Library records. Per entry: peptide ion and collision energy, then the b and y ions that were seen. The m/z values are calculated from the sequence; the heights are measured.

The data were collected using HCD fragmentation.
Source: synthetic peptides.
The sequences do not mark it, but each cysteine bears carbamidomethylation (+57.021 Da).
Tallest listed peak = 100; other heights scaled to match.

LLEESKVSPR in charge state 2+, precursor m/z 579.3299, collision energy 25
175.119 4 y1
227.175 47 b2
272.172 10 y2
337.203 3 y6²⁺
356.218 16 b3
359.204 38 y3
401.725 9 y7²⁺
458.272 32 y4
466.246 100 y8²⁺
485.261 10 b4
522.788 68 y9²⁺
572.293 7 b5
586.367 18 y5
673.399 39 y6
700.388 9 b6
799.456 14 b7
802.442 33 y7
886.488 4 b8
931.484 72 y8
983.541 1 b9
1044.568 3 y9

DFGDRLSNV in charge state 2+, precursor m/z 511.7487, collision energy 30
118.086 12 y1
232.129 8 y2
263.103 16 b2
319.161 2 y3
320.124 3 b3
396.188 3 b7²⁺
588.346 5 y5
591.252 5 b5
703.373 6 y6
704.336 7 b6
760.395 100 y7
791.368 17 b7
905.411 23 b8

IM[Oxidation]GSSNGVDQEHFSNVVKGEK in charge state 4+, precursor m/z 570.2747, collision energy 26
147.113 13 y1
261.127 28 b2
280.674 4 y5²⁺
318.148 6 b3
333.177 13 y3
382.208 4 y10³⁺
405.180 6 b4
461.272 13 y4
467.909 4 y12³⁺
492.212 4 b5
504.280 4 y9²⁺
506.251 19 y13³⁺
539.274 8 y14³⁺
558.281 15 y15³⁺
560.340 15 y5
572.809 19 y10²⁺
596.295 8 y16³⁺
606.255 4 b6
625.306 13 y17³⁺
637.330 11 y11²⁺
654.317 4 y18³⁺
659.409 2 y6
663.277 26 b7
668.314 9 b19³⁺
673.324 28 y19³⁺
701.360 21 y12²⁺
722.336 23 y20³⁺
758.873 100 y13²⁺
762.345 2 b8
808.407 11 y14²⁺
810.341 4 b15²⁺
836.918 26 y15²⁺
859.876 4 b16²⁺
860.484 4 y8
893.940 11 y16²⁺
937.456 11 y17²⁺
1007.552 4 y9

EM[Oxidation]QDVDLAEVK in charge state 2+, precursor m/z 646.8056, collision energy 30
147.113 26 y1
246.181 48 y2
277.085 26 b2
375.224 24 y3
405.144 2 b3
446.261 38 y4
508.767 5 y9²⁺
559.345 40 y5
582.284 9 y10²⁺
619.239 2 b5
674.372 100 y6
773.440 48 y7
847.350 2 b7
888.467 69 y8
918.387 1 b8
1016.526 67 y9

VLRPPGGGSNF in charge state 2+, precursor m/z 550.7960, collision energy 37
166.086 66 y1
213.160 16 b2
280.129 14 y2
339.208 3 b7²⁺
367.719 6 b8²⁺
369.261 100 b3
411.235 4 b9²⁺
466.314 7 b4
620.388 14 b6
677.409 21 b7
732.331 32 y8
734.431 53 b8
821.463 46 b9
888.432 44 y9
935.506 39 b10
1001.516 15 y10

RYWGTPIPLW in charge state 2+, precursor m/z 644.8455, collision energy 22
205.097 27 y1
318.181 3 y2
381.190 2 b6²⁺
415.234 73 y3
437.732 3 b7²⁺
486.259 15 b8²⁺
506.251 2 b3
542.801 4 b9²⁺
625.371 4 y5
664.320 7 b5
874.457 100 b7
971.510 2 b8
1084.594 34 b9

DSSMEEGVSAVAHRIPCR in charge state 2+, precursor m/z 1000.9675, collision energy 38
175.119 92 y1
290.098 34 b3
432.202 94 y3
540.298 9 y9²⁺
545.286 47 y4
583.814 13 y10²⁺
661.859 60 y12²⁺
679.224 8 b6
726.380 32 y13²⁺
856.422 12 y15²⁺
943.454 100 y17²⁺
1166.621 11 y10

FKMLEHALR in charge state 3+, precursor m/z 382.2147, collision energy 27
175.119 11 y1
248.653 26 y4²⁺
276.171 8 b2
288.203 10 y2
313.174 10 y5²⁺
359.240 37 y3
369.716 26 y6²⁺
393.702 4 b6²⁺
407.211 3 b3
435.237 100 y7²⁺
496.299 37 y4
499.284 50 y8²⁺
520.295 1 b4
625.342 44 y5
649.338 2 b5
738.426 28 y6
869.466 12 y7